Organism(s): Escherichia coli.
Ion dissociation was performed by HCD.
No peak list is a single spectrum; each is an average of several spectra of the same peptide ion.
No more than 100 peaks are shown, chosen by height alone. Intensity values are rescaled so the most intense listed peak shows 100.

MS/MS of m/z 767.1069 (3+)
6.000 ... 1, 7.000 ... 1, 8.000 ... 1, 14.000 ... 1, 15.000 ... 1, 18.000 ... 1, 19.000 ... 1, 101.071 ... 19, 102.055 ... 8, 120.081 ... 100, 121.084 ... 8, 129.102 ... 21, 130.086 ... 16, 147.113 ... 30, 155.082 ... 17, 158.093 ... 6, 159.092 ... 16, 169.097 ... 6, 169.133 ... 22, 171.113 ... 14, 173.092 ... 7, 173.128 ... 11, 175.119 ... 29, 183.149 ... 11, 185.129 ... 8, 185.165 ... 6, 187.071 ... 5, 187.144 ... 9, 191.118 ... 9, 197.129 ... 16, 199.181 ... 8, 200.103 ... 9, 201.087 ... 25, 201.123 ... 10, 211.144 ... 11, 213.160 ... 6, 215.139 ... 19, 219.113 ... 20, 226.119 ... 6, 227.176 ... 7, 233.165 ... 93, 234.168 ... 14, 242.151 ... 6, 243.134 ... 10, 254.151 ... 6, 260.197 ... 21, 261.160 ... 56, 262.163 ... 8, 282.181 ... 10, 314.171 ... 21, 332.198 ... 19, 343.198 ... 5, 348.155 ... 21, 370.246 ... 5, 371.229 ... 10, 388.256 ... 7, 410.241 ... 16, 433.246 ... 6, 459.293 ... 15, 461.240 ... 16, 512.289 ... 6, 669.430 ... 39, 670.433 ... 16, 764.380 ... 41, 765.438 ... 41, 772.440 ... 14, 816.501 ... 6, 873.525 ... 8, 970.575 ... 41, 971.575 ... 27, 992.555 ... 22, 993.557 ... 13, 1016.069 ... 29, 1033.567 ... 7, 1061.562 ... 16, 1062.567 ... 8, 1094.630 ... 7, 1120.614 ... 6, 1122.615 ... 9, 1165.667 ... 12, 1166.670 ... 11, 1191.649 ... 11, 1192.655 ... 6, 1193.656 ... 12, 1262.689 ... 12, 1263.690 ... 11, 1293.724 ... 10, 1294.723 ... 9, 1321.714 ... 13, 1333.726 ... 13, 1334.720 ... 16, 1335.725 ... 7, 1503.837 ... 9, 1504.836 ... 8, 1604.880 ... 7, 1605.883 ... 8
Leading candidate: IFAELLTGLTAAQPGFPLAQLK (prob. 99%)
Modifications: none
Chemical formula: C109H175N25O29
Theoretical neutral mass: 2298.2988 Da
Explained peaks: imm(F) 120.081 | a2 233.165 | b2 261.160 | y9 970.575 | y6 669.430 | y1 147.113 | y9 iso1 971.575 | int(AEL) 314.171 | y2 260.197 | int(FAE) 348.155 | y1-H2O 129.102 | b3 332.198 | imm(Q) 101.071 | b4 461.240 | y6 iso1 670.433 | int(PLAQ) 410.241 | y1-NH3 130.086 | y4 459.293 | a2 iso1 234.168 | int(PLA) 282.181 | y3-NH3 371.229 | y8 873.525 | imm(F) iso1 121.084 | imm(E) 102.055 | b2 iso1 262.163 | y3 388.256 | y7 816.501 | a4 433.246 | int(PGFPL) 512.289 | y3-H2O 370.246 | int(GLTA) 343.198